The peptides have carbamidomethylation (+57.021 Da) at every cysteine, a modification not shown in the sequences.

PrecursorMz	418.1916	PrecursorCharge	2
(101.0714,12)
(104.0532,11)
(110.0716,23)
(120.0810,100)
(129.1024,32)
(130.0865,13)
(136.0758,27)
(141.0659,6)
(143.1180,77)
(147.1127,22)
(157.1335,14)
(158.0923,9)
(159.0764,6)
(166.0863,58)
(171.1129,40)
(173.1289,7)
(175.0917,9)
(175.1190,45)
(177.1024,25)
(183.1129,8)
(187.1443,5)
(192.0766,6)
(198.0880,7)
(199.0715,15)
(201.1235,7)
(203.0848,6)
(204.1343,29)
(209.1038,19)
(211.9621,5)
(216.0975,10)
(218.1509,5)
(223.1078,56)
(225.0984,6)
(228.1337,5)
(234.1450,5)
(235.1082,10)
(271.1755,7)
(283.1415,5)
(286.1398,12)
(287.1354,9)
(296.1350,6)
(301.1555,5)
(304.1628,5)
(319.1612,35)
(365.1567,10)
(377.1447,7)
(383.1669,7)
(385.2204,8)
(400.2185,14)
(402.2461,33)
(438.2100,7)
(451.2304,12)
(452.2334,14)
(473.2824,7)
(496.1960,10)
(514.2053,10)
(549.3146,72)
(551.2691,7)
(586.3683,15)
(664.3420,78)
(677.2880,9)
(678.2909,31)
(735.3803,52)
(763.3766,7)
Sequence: AHSSMVGF
Reliability: 99%
Modifications: none | Elemental formula: C36H54N10O11S | Error: -0.9 ppm | Share of listed intensity explained: 26% | Bond coverage: 6 of 7 | From protein: Phosphoglycerate kinase (PGK1, P00560) | Location: 170-177 | Organism: Saccharomyces cerevisiae | Measured neutral mass: 834.369 Da | Specificity: one end was not made by the enzyme | Order taken from the database: A1-H2
Matched peaks: 120.08 [immonium F], 166.09 [y1], 223.11 [y2], 110.07 [immonium H], 209.10 [b2], 104.05 [immonium M], 365.16 [b4-H2O], 514.21 [b5], 496.20 [b5-H2O], 383.17 [b4], 296.14 [b3], 304.16 [y3-H2O]

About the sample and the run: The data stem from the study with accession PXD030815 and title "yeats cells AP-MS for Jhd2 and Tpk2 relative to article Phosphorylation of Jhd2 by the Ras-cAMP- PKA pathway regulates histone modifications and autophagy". Organism of origin: Saccharomyces cerevisiae. The study asks how glucose availability, via the Ras-cAMP-PKA pathway, regulates histone H3K4 trimethylation through phosphorylation of the demethylase Jhd2 by the PKA subunit Tpk2. Affinity purification-mass spectrometry of tagged Jhd2 and Tpk2 from yeast was used to find interacting proteins and to map Jhd2 phosphorylation sites (S321, S340). Conditions of this sample: material: affinity-purified protein complexes from cell lysate; medium: YPD rich medium; time: grown to OD600 1.0; extract: anti-FLAG or IgG bead affinity purification, on-bead trypsin digest. Digestion protease: trypsin. Recorded with HCD fragmentation (instrument: Q Exactive HF).